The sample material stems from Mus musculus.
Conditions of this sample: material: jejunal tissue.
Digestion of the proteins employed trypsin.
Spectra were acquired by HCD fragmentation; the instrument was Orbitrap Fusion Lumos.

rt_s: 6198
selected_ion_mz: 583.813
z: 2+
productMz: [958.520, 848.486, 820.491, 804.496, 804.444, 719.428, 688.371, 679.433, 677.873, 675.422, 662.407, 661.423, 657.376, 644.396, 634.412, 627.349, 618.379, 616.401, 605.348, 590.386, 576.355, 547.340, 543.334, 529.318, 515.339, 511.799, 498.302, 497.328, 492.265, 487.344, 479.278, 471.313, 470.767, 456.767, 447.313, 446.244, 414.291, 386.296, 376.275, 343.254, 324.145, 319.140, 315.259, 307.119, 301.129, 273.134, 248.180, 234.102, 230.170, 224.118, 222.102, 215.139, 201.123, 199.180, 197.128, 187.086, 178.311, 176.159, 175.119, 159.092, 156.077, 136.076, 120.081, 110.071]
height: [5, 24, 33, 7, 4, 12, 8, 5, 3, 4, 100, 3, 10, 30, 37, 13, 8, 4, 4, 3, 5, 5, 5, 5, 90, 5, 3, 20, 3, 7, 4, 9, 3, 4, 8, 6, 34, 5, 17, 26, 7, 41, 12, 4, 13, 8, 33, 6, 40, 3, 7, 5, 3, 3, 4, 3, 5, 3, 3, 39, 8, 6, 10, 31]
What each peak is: {"H immonium": 110.07, "F immonium": 120.08, "Y immonium": 136.08, "W immonium": 159.09, "whole tag": 230.17, "y2-18": 301.13, "a1": 315.26, "y2": 319.14, "internal-WH": 324.15, "b1": 343.25, "a2": 386.30, "b2": 414.29, "a3": 487.34, "b3-18": 497.33, "b3": 515.34, "a4": 634.41, "b4-18": 644.40, "b4": 662.41, "a5": 820.49, "b5": 848.49}
Top candidate: (tmt)-LATFWHY
Match probability: 0.90
Alternative assignments: none found
PTMs: a TMT 6/10/11-plex tag on the N-terminus; Molecular formula: C56[13C]4H80N11[15N]O12; Bond coverage: 5 of 6; Protein: ATP synthase F(0) complex subunit g, mitochondrial (Atp5mg, Q9CPQ8); Species: Mus musculus; Measured neutral mass: 1165.611 Da